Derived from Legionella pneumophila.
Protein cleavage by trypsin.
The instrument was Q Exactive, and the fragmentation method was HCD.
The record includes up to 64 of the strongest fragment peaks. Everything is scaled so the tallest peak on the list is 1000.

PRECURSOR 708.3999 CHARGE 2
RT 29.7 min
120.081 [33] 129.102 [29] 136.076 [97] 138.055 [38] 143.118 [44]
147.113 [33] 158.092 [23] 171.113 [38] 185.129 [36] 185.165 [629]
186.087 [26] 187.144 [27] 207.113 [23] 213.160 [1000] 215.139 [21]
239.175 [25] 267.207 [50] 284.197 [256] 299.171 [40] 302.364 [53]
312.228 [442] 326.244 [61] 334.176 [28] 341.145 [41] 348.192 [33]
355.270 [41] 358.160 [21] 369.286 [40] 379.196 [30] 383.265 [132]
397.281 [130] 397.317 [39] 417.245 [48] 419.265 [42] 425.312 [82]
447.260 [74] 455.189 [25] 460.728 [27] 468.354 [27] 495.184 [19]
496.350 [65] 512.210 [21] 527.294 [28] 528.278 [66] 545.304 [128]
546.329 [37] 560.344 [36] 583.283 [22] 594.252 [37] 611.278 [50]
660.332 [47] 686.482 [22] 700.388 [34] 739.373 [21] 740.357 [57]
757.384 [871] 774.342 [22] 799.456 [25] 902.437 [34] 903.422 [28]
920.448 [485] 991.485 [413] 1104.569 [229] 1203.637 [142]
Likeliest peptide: VIVLAYPDQNGVK - 0.99
Modified residues: none
Theoretical neutral mass: 1414.7820 Da
Share of listed intensity explained: 85%
Backbone bonds with an ion: 9 of 12
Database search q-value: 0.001
Residues whose order the peaks leave open: V1-I2, N10-V12
Ions assigned: 147.11 y1+; 417.25 y4+; 545.30 y5+; 660.33 y6+; 757.38 y7+; 379.20 y7++; 920.45 y8+; 460.73 y8++; 991.49 y9+; 1104.57 y10+; 1203.64 y11+; 213.16 b2+; 312.23 b3+; 425.31 b4+; 496.35 b5+; 129.10 y1-H2O+; 528.28 y5-NH3+; 739.37 y7-H2O+; 740.36 y7-NH3+; 902.44 y8-H2O+; 903.42 y8-NH3+; 185.17 a2+; 397.32 a4+; 468.35 a5+; 185.13 internal-LA; 284.20 internal-VLA; 326.24 internal-IVL; 341.15 internal-PDQ; 348.19 internal-LAY; 397.28 internal-IVLA; 447.26 internal-VLAY; 455.19 internal-PDQN; 512.21 internal-PDQNG; 611.28 internal-PDQNGV; 136.08 imm. Y